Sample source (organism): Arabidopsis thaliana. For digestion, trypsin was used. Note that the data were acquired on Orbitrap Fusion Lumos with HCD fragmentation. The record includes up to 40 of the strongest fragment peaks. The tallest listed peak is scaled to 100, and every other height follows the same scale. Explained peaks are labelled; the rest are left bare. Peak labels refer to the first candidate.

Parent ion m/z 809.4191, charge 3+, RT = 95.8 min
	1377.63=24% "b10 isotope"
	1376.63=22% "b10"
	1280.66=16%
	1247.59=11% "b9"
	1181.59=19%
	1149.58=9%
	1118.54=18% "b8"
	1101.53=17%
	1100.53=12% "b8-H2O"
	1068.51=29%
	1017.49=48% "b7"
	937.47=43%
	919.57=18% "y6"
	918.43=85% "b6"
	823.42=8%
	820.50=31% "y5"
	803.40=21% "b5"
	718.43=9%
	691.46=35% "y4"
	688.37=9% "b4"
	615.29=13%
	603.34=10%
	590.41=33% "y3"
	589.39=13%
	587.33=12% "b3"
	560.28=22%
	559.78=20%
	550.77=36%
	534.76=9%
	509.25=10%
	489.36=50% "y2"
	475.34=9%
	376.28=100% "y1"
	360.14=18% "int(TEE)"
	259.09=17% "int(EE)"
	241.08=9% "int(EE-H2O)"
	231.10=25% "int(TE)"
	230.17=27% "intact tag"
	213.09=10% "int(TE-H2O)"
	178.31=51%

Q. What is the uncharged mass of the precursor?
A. The neutral mass is 2425.235 Da, from (m/z − 1.00728) × 3.

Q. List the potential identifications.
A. [TMT6plex]-IEDTDDVTEEMVETTLK[TMT6plex]
P(correct): 0.99

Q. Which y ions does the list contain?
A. y1, y2, y3, y4, y5 and y6.

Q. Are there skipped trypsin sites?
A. None present.

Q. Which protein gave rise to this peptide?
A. Cycloartenol synthase (CAS1, P38605), residues 82 to 98; it is shared, with other genes numbering 3.